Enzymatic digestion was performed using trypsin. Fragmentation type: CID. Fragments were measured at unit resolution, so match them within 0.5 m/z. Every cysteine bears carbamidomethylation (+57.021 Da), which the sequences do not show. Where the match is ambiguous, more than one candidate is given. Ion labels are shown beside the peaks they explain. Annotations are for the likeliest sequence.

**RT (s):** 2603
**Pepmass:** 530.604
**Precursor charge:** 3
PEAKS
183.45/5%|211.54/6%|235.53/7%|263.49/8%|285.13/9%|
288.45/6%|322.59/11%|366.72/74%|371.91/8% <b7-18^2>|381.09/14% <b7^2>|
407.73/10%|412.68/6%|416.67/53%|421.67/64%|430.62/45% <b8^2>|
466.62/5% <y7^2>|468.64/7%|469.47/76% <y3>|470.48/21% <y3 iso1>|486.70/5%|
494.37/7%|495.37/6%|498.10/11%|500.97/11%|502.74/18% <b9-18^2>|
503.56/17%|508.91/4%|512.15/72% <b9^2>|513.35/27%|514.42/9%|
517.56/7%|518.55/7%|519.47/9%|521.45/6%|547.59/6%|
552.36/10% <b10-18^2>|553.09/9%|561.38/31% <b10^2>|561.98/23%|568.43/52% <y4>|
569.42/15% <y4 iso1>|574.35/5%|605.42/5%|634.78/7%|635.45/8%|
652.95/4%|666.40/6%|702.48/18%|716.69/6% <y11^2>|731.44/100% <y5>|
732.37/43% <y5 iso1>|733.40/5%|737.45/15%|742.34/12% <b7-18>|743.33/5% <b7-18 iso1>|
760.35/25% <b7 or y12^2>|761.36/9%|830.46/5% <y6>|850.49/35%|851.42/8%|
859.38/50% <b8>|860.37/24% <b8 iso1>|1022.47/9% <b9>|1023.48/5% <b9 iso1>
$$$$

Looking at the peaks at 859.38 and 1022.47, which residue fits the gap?
A difference of 163.09 is observed; it matches tyrosine (Y), residue mass 163.06.

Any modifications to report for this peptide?
No modification to report.

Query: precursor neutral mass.
1588.790 Da = 3 × (m/z − 1.00728).

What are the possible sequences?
{"ASEKQDTVYVFFR": "99%"}

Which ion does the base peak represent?
mz=731.44; ion=y5; description=the last 5 residues (YVFFR), charge 1+